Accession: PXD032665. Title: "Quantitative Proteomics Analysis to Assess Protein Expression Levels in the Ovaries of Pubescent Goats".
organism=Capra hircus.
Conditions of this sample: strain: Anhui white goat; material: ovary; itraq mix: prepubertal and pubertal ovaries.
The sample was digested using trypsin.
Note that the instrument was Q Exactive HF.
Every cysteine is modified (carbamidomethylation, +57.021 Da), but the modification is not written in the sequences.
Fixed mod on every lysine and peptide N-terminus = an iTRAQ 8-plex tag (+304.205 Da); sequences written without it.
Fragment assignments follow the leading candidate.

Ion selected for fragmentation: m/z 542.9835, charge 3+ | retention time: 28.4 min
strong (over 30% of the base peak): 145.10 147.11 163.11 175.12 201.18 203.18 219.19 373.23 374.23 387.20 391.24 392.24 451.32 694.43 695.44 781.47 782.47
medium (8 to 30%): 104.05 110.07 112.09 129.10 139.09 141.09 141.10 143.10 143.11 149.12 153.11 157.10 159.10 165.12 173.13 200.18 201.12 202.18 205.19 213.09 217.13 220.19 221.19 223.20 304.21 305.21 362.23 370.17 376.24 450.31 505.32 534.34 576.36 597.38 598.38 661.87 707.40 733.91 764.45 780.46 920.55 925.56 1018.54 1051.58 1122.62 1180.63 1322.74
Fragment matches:
175.12,y1 +R
387.20,y3 +PD
920.55,y5 +TK
1051.58,y6 +M
1122.62,y7 +A
392.24,b1 +S
505.32,b2 +L
576.36,b3 +A
707.40,b4 +M
370.17,y3-NH3
104.05,M immonium
112.09,R-NH3 immonium
Candidates, best first:
  SLAMTKPDR | near certain
Modified residues: only the fixed ones
Monoisotopic mass: 1625.9384 Da
Intensity explained: 20%
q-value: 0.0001
Order taken from the database: T5-K6, P7-D8